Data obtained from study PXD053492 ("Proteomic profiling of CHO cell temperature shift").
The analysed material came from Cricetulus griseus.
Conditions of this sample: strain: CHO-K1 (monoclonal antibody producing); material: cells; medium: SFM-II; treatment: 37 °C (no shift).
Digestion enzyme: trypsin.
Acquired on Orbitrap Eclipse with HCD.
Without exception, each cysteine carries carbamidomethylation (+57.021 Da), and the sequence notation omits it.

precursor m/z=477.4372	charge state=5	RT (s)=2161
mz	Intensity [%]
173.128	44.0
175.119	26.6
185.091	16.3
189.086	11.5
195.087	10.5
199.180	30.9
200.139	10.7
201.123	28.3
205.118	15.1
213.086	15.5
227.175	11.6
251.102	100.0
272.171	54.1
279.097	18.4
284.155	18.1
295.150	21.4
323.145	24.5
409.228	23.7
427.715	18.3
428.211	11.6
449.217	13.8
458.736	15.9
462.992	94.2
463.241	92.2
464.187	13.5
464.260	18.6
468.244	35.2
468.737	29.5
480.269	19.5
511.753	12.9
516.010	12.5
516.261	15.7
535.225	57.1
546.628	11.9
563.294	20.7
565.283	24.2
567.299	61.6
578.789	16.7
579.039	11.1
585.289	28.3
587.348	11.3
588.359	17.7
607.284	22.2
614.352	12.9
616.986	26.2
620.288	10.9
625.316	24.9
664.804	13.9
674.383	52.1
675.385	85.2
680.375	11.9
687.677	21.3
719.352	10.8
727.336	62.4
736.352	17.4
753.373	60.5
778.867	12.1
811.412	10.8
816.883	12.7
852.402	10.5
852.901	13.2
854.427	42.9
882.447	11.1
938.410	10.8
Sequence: AGGHPDPDKNRPNAEFLSAHPR
Certainty: probable, 90%
PTMs: none | Bond coverage: 9 of 21 | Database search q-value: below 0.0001 | Order not fixed by the main ion series: A1-H4, P5-D6, P7-E15
Peak identities:
m/z 175.119: y1
m/z 272.171: y2
m/z 409.228: y3
m/z 205.118: y3²⁺
m/z 480.269: y4
m/z 567.299: y5
m/z 284.155: y5²⁺
m/z 680.375: y6
m/z 616.986: y16³⁺
m/z 687.677: y18³⁺
m/z 323.145: b4
m/z 535.225: b6
m/z 778.867: b15²⁺
m/z 852.402: b16²⁺
m/z 463.241: y4-NH3
m/z 295.150: a4
m/z 852.901: b16²⁺ isotope